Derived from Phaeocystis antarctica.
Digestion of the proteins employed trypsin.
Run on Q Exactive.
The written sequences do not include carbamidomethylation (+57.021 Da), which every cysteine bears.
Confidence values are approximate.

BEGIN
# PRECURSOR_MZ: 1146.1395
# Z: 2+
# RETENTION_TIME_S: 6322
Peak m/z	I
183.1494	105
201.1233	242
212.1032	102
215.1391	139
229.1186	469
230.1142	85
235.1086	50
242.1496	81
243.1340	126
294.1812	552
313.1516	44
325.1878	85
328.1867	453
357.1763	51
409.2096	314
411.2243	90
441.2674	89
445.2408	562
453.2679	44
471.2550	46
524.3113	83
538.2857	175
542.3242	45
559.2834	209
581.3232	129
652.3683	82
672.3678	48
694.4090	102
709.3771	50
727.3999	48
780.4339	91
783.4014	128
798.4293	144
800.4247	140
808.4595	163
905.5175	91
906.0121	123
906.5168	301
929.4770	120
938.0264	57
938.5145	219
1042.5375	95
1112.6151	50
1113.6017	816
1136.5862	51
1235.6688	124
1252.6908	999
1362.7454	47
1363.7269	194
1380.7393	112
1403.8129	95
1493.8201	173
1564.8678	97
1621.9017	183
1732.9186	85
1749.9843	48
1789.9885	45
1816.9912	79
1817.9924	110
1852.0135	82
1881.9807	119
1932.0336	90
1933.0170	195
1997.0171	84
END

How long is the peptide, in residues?
Residue count: 21.

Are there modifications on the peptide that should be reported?
No modifications to list.

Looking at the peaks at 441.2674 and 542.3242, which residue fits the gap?
The match is threonine (T): gap 101.0568, residue mass 101.0477.

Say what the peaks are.
445.2408 -> y4; 559.2834 -> y5; 672.3678 -> y6; 800.4247 -> y7; 929.4770 -> y8; 1042.5375 -> y9; 1252.6908 -> y11; 1380.7393 -> y12; 1493.8201 -> y13; 1564.8678 -> y14; 1621.9017 -> y15; 1749.9843 -> y16; 229.1186 -> b2; 328.1867 -> b3; 441.2674 -> b4; 542.3242 -> b5; 727.3999 -> b7; 798.4293 -> b8; 783.4014 -> y7-NH3; 1235.6688 -> y11-NH3; 1362.7454 -> y12-H2O; 1363.7269 -> y12-NH3; 1732.9186 -> y16-NH3; 524.3113 -> b5-H2O; 652.3683 -> b6-H2O; 709.3771 -> b7-H2O; 780.4339 -> b8-H2O; 201.1233 -> a2; 212.1032 -> int(NP); 215.1391 -> int(LT); 230.1142 -> int(TQ); 242.1496 -> int(LQ); 243.1340 -> int(LE); 325.1878 -> int(LNP); 453.2679 -> int(PLLE); 694.4090 -> int(PLLEQL)

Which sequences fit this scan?
DLVLTQGALQPLLEQLNPNSK, probability 99%

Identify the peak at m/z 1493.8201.
mz=1493.8201; ion=y13; description=the last 13 residues (LQPLLEQLNPNSK), charge 1+